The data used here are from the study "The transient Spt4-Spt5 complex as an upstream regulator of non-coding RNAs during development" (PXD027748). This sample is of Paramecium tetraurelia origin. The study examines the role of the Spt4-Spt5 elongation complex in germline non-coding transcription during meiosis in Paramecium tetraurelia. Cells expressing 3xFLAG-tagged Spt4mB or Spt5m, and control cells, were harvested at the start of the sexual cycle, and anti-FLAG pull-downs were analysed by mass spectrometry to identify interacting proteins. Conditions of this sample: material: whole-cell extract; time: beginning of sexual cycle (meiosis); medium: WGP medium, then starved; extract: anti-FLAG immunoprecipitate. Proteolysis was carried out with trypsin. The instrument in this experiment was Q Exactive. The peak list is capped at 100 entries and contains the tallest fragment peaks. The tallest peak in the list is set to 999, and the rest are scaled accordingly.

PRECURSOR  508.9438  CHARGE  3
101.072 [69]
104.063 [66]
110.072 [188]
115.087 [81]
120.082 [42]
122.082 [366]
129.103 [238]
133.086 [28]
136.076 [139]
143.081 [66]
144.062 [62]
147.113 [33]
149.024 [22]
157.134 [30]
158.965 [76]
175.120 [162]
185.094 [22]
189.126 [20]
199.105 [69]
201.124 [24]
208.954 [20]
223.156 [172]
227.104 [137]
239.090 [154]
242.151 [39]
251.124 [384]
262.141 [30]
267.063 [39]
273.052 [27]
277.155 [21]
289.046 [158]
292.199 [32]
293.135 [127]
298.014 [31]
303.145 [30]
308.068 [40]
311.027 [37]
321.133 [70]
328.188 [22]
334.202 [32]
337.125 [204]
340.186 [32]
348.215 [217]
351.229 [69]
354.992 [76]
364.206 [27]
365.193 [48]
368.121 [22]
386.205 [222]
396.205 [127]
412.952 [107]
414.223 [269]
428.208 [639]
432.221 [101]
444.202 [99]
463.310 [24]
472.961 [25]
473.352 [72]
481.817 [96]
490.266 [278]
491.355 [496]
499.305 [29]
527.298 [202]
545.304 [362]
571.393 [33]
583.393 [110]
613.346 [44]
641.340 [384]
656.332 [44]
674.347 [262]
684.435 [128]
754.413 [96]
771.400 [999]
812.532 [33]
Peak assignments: 175.120 = y1, 432.221 = y3, 545.304 = y4, 674.347 = y5, 771.400 = y6, 386.205 = y6++, 527.298 = b4, 641.340 = b5, 656.332 = y5-H2O, 396.205 = b3-H2O, 223.156 = a2, 499.305 = a4, 613.346 = a5, 340.186 = int. LPE, 101.072 = imm(Q), 110.072 = imm(H), 136.076 = imm(Y)
Best candidate: HIYINLPEIQER (0.99)
Modified residues: none
Chemical formula: C69H109N19O20
Monoisotopic mass: 1523.8096 Da
Mass error: -0.0 ppm
Explained intensity: 38%
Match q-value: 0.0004
Protein: methionine--tRNA ligase (GSPATT00008809001, A0CNK0)
Protein positions: 455-466
Measured neutral mass: 1523.810 Da